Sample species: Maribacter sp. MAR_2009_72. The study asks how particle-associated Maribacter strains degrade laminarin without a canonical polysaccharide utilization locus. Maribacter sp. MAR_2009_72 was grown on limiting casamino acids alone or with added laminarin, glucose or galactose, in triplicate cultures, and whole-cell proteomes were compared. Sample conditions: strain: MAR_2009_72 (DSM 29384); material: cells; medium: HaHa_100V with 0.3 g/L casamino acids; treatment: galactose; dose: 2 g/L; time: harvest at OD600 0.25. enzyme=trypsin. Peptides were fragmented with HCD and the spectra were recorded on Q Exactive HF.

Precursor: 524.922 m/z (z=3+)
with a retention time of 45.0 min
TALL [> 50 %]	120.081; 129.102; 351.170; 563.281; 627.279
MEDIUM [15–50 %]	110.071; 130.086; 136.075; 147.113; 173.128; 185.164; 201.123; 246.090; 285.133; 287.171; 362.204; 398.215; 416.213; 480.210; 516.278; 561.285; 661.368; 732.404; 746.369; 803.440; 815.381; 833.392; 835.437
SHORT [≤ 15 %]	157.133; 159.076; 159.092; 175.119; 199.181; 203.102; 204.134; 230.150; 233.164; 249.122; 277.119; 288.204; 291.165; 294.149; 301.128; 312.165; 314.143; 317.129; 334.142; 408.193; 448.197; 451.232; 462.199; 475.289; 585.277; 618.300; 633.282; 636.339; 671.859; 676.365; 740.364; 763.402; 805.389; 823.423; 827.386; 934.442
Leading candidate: IFHYGQSIFEGM(ox)K [0.99]
Backbone bonds with an ion: 10 of 12 | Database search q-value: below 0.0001 | Precursor neutral mass: 1571.744 Da | Stretches of unproven order: I1-H3
Peak assignments:
110.071 Imm-H
120.081 Imm-F
129.102 y1-H2O
130.086 y1-NH3
136.075 Imm-Y
147.113 y1
173.128 internal-SI-CO
201.123 internal-SI
230.150 y2-CH4SO
233.164 a2
277.119 y2-NH3
285.133 internal-FH
287.171 y3-CH4SO
294.149 y2
301.128 internal-HY
314.143 y5++
334.142 y3-NH3
351.170 y3
398.215 b3
408.193 b7-H2O++
416.213 y4-CH4SO
448.197 internal-FHY
462.199 y4-H2O
480.210 y4
561.285 b4
563.281 y5-CH4SO
618.300 b5
627.279 y5
676.365 y6-CH4SO
740.364 y6
746.369 b6
763.402 y7-CH4SO
815.381 b7-H2O
827.386 y7
833.392 b7